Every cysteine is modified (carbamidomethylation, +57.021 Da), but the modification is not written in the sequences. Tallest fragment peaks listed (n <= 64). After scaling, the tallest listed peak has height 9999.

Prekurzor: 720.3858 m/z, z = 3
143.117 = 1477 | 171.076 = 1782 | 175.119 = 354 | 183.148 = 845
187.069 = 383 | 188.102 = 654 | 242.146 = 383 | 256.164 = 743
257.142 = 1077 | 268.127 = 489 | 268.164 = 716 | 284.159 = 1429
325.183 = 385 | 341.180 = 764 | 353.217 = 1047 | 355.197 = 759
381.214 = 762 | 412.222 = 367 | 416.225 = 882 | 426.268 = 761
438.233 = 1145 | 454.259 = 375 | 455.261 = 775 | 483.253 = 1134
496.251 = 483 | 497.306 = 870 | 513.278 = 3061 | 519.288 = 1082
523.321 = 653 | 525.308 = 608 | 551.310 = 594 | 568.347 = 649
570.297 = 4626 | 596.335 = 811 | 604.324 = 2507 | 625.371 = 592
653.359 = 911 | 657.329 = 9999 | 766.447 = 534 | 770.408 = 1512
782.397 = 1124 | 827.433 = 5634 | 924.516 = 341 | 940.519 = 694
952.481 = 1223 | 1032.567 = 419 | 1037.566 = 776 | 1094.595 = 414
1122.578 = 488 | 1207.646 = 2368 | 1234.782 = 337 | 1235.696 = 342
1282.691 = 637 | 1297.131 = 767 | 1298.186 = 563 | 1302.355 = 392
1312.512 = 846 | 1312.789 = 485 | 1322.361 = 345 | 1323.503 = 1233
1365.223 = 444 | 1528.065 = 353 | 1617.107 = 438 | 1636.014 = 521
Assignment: GLP[+15.9949]GIAGALGEP[+15.9949]GPLGISGPP[+15.9949]GAR (leaning)
Fragment assignments:
143.117 = 1477 <a2+> | 171.076 = 1782 <internal P[+15.9949]G> | 175.119 = 354 <y1+> | 183.148 = 845 <n/a>
187.069 = 383 <internal GE> | 188.102 = 654 <n/a> | 242.146 = 383 <n/a> | 256.164 = 743 <a3+>
257.142 = 1077 <y5++> | 268.127 = 489 <internal P[+15.9949]GP> | 268.164 = 716 <internal GPL> | 284.159 = 1429 <b3+>
325.183 = 385 <internal GPLG> | 341.180 = 764 <b4+> | 353.217 = 1047 <n/a> | 355.197 = 759 <internal P[+15.9949]GIA>
381.214 = 762 <internal P[+15.9949]GPL> | 412.222 = 367 <n/a> | 416.225 = 882 <y4+> | 426.268 = 761 <a5+>
438.233 = 1145 <internal P[+15.9949]GPLG> | 454.259 = 375 <b5+> | 455.261 = 775 <n/a> | 483.253 = 1134 <internal P[+15.9949]GIAGA>
496.251 = 483 <y5-NH3+> | 497.306 = 870 <a6+> | 513.278 = 3061 <y5+> | 519.288 = 1082 <y11++>
523.321 = 653 <n/a> | 525.308 = 608 <b6+> | 551.310 = 594 <n/a> | 568.347 = 649 <n/a>
570.297 = 4626 <y6+> | 596.335 = 811 <n/a> | 604.324 = 2507 <y13++> | 625.371 = 592 <n/a>
653.359 = 911 <b8+> | 657.329 = 9999 <y7+> | 766.447 = 534 <b9+> | 770.408 = 1512 <y8+>
782.397 = 1124 <n/a> | 827.433 = 5634 <y9+> | 924.516 = 341 <n/a> | 940.519 = 694 <y10+>
952.481 = 1223 <n/a> | 1032.567 = 419 <n/a> | 1037.566 = 776 <y11+> | 1094.595 = 414 <y12+>
1122.578 = 488 <b13+> | 1207.646 = 2368 <y13+> | 1234.782 = 337 <n/a> | 1235.696 = 342 <n/a>
1282.691 = 637 <n/a> | 1297.131 = 767 <n/a> | 1298.186 = 563 <n/a> | 1302.355 = 392 <n/a>
1312.512 = 846 <n/a> | 1312.789 = 485 <n/a> | 1322.361 = 345 <n/a> | 1323.503 = 1233 <n/a>
1365.223 = 444 <n/a> | 1528.065 = 353 <n/a> | 1617.107 = 438 <n/a> | 1636.014 = 521 <n/a>

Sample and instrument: Enzymatic digestion was performed using trypsin. What were the spectra measured on? LTQ Orbitrap Velos.